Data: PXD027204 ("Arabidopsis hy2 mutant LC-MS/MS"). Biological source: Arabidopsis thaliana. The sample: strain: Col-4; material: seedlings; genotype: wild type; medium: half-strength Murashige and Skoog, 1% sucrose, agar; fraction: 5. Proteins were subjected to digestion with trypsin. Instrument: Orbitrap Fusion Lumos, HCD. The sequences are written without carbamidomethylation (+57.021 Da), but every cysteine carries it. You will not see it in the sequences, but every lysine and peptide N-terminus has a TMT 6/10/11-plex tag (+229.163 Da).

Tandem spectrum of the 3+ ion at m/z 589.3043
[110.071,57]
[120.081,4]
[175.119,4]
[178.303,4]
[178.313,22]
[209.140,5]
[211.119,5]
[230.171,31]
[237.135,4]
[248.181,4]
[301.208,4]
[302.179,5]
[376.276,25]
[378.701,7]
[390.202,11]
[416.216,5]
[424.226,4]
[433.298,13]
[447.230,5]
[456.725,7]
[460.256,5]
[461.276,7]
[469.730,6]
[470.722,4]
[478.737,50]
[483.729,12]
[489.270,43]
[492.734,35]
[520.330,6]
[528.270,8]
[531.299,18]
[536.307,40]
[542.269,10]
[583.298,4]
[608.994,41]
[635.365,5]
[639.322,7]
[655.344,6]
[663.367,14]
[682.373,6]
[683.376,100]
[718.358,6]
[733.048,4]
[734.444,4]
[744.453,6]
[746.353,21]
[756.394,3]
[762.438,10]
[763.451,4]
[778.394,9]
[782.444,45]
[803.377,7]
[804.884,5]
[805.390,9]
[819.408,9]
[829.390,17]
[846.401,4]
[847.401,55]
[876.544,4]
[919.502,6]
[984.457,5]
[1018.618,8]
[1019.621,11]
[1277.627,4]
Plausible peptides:
1) CVPCTHVFCK (prob. 0.99)
Calculated monoisotopic mass: 1764.8879 Da | Matched intensity: 62% | Backbone bonds with an ion: 8 of 9 | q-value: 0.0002 | Order taken from the database: P3-C4
Peak identities: {"imm. H": 110.071, "imm. F": 120.081, "int HV-CO": 209.140, "intact tag": 230.171, "int HV": 237.135, "y1": 376.276, "b1": 390.202, "y5++": 460.256, "a2": 461.276, "b6-H2O++": 483.729, "b2": 489.270, "b6++": 492.734, "y2": 536.307, "b7++": 542.269, "precursor-H2O+++": 583.298, "y8++": 639.322, "y3": 683.376, "a4": 718.358, "b4": 746.353, "y4": 782.444, "a5": 819.408, "b5-H2O": 829.390, "b5": 847.401, "y5": 919.502, "b6": 984.457, "y8": 1277.627}